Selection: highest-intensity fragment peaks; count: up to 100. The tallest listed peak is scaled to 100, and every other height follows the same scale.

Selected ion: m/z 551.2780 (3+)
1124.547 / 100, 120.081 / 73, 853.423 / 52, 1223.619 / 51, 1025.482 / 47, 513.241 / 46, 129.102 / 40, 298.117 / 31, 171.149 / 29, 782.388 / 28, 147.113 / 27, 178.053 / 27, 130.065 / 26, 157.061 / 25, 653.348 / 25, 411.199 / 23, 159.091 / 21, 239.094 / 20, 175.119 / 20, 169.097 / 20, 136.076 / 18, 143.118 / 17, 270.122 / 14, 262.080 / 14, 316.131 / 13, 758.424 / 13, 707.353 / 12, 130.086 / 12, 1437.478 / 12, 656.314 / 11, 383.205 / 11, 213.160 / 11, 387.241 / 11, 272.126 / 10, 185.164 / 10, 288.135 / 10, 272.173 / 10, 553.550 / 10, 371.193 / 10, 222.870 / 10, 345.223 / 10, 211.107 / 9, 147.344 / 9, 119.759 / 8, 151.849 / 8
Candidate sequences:
1. EWIVVD[+57.0215]AEGHNLGR, good
Elemental formula: C72H110N22O23 | Calculated monoisotopic mass: 1650.8114 Da | Protein: Large ribosomal subunit protein uL13 (rplM, A0A1M5GAA6) | Taxon: Flavobacterium johnsoniae | Observed mass: 1650.812 Da | Order not shown by the fragments: E1-W2, G9-N11, L12-G13
Peak identities:
ion	m/z
y10	1124.547
y8	853.423
y11	1223.619
y9	1025.482
y9^2	513.241
b2-18	298.117
y7	782.388
y6	653.348
b3-18	411.199
imm. W	159.091
y1	175.119
b2	316.131
internal-IV	213.160
internal-VD[+57.0215]	272.126
internal-IV-28	185.164
a2	288.135
internal-VVD[+57.0215]	371.193
y3	345.223

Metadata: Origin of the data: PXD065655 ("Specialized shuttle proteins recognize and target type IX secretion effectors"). The material is from Flavobacterium johnsoniae. Conditions of this sample: strain: CJ1827 (streptomycin-resistant derivative of ATCC 17061); material: cell lysate; medium: Casitone Yeast Extract (CYE); extract: anti-GFP co-immunoprecipitation after DSSO cross-linking. Cleaved with trypsin. MS/MS acquired on Q Exactive Plus. Fragments with a clear isotope pattern were recalculated as singly charged ions.